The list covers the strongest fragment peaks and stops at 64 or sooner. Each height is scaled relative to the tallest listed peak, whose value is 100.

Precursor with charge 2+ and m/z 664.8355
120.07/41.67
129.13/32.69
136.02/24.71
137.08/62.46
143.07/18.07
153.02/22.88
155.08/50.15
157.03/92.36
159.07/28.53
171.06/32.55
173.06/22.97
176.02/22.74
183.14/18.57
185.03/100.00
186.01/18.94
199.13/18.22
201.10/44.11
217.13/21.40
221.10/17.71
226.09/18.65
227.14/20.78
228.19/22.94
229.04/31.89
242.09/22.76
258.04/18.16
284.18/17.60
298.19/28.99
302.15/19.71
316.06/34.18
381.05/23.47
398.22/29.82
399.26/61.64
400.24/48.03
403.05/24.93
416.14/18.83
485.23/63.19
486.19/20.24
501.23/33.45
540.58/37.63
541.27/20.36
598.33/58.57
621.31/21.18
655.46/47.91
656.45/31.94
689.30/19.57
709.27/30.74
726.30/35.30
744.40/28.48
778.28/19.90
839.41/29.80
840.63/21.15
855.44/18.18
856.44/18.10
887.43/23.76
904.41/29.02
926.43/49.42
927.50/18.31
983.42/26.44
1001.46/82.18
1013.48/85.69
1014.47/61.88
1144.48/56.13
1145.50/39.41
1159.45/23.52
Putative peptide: SPMSSLQISNEK(+8.01)
Match confidence: 99%
Chemical formula: C48[13C]6H93N13[15N]2O21S; Monoisotopic mass: 1327.6533 Da; Mass error: +2.4 ppm; Protein match: Death domain-associated protein 6 (DAXX, Q9UER7); Residues: 495-506; Precursor neutral mass: 1327.656 Da
Labelled peaks: 155.08 = y1, 284.18 = y2, 398.22 = y3, 485.23 = y4, 598.33 = y5, 726.30 = y6, 839.41 = y7, 926.43 = y8, 1013.48 = y9, 1144.48 = y10, 621.31 = y11 2+, 185.03 = b2, 316.06 = b3, 403.05 = b4, 137.08 = y1-H2O, 381.05 = y3-NH3, 298.19 = b3-H2O, 157.03 = a2, 655.46 = p-H2O 2+, 486.19 = y4 13C, 927.50 = y8 13C, 1014.47 = y9 13C, 1145.50 = y10 13C

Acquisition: The sample was taken from Homo sapiens. For these measurements the instrument was Orbitrap Fusion. MS2 resolution: low (0.5 m/z tolerance).